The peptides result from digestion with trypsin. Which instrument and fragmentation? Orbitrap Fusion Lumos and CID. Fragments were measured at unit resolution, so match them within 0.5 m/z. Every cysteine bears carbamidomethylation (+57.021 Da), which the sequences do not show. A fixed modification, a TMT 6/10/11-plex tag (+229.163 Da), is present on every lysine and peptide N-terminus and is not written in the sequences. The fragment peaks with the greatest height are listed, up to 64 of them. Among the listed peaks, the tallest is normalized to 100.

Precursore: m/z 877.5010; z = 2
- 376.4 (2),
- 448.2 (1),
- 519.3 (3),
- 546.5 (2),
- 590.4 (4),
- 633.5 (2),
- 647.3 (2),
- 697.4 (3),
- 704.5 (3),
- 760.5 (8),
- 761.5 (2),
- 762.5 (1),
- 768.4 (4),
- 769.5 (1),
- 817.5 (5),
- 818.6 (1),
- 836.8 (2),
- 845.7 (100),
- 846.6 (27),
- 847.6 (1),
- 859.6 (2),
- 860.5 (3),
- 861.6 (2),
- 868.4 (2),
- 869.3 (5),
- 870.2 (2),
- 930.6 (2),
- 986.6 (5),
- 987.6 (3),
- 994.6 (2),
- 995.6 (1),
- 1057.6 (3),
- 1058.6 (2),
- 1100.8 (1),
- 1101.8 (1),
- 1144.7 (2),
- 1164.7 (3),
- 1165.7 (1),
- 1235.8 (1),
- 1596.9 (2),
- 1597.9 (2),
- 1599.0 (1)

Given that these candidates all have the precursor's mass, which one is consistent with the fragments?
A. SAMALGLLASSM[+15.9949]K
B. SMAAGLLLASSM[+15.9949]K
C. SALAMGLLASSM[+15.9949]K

Candidate B: SMAAGLLLASSM[+15.9949]K. The b and y ion matches total 12 for A, 14 for B and 8 for C.

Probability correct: 0.99
Peak annotations:
m/z 376.4: y1
m/z 448.2: b2
m/z 519.3: b3
m/z 590.4: b4
m/z 647.3: b5
m/z 697.4: y4
m/z 760.5: b6
m/z 761.5: b6 M+1
m/z 768.4: y5
m/z 769.5: y5 M+1
m/z 986.6: b8
m/z 987.6: b8 M+1
m/z 994.6: y7
m/z 995.6: y7 M+1
m/z 1057.6: b9
m/z 1058.6: b9 M+1
m/z 1144.7: b10
m/z 1164.7: y9
m/z 1165.7: y9 M+1